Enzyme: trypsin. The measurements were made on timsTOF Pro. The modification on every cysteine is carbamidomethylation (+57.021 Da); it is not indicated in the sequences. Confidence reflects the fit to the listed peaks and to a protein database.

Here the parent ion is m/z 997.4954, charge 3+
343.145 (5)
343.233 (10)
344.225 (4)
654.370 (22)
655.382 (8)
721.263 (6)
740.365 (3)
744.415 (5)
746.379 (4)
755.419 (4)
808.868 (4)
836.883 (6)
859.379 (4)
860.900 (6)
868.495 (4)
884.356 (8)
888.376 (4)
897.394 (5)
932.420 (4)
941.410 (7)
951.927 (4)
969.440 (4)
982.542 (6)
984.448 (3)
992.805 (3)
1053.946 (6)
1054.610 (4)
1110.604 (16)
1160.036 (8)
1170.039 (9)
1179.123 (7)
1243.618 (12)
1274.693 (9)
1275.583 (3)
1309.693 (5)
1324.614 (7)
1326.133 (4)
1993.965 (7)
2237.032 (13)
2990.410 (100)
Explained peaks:
343.233: y3
654.370: y6
721.263: b8
744.415: y14++
755.419: y7
808.868: b16++
859.379: b17++
868.495: y8
932.420: b18-NH3++
969.440: b19++
982.542: y9
1110.604: y11
1160.036: b23-H2O++
1179.123: y22++
1243.618: y23++
1324.614: b26++
Ranked matches:
1. SGSGSEESSPRLEAELTYGANLTPDVPVK (90%)
Error: +4.3 ppm
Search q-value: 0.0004